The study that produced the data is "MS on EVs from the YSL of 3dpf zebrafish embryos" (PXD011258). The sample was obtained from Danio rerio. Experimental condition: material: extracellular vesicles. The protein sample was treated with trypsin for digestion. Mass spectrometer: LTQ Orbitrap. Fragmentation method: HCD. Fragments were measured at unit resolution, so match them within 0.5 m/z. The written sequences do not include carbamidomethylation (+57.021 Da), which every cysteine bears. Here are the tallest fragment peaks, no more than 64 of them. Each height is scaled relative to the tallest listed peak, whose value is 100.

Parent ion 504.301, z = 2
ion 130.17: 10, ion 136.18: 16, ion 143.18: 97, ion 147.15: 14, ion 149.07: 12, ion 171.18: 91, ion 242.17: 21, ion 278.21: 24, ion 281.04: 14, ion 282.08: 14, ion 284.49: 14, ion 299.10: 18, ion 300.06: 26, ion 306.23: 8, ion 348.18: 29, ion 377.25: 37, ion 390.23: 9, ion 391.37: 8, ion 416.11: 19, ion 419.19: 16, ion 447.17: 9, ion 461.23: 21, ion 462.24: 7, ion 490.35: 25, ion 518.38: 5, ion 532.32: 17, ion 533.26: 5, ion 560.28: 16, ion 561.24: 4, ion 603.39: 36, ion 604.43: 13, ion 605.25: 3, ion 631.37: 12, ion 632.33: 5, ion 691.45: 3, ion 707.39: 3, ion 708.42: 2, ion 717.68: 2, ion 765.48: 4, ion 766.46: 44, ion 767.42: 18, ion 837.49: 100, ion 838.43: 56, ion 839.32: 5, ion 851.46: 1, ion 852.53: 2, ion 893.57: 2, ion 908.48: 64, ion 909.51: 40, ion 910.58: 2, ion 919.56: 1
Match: VAAYLIVMK 99%
Modifications: none | Calculated monoisotopic mass: 1006.5885 Da | Bonds covered: 8 of 8 | Taxon: Danio rerio | Order not shown by the fragments: none
Annotated peaks: 130.17 (y1-NH3), 136.18 (Y immonium), 143.18 (a2), 147.15 (y1), 171.18 (b2), 242.17 (b3), 278.21 (y2), 377.25 (y3), 419.19 (y7 2+), 490.35 (y4), 518.38 (b5), 603.39 (y5), 604.43 (y5 isotope), 631.37 (b6), 632.33 (b6 isotope), 766.46 (y6), 767.42 (y6 isotope), 837.49 (y7), 838.43 (y7 isotope), 908.48 (y8), 909.51 (y8 isotope)